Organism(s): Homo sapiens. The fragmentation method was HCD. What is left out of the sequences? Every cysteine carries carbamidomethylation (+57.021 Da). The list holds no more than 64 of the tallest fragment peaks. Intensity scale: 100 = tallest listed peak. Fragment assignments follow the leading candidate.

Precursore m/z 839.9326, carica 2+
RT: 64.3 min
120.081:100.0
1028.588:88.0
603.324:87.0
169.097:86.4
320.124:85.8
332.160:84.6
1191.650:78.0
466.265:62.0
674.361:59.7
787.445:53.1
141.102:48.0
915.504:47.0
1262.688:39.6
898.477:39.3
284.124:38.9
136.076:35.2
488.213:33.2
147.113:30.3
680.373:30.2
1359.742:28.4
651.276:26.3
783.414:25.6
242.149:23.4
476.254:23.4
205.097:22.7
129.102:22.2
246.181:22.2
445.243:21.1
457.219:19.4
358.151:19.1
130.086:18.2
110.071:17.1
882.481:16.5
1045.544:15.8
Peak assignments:
ion	m/z
immonium H	110.07
immonium F	120.08
y1-H2O	129.10
y1-NH3	130.09
immonium Y	136.08
internal PA-CO	141.10
y1	147.11
internal PA	169.10
b2	205.10
internal LQ	242.15
y2	246.18
internal DPA	284.12
b3	320.12
internal PAY	332.16
internal HGY	358.15
internal PAYL	445.24
internal HGYV	457.22
y4	466.27
b5	488.21
y5	603.32
b6	651.28
y6	674.36
y12++	680.37
y7	787.45
y8-NH3	898.48
y8	915.50
y9	1028.59
y10	1191.65
y11	1262.69
y12	1359.74
Top candidate: FGDPAYLQLAHGYVK, 0.99
PTMs: none
Formula: C80H115N19O21
Theoretical neutral mass: 1677.8515 Da
Precursor mass error: -0.5 ppm
Cleavages seen: 12 of 14
Measured neutral mass: 1677.851 Da
Residues whose order the peaks leave open: F1-G2, G12-Y13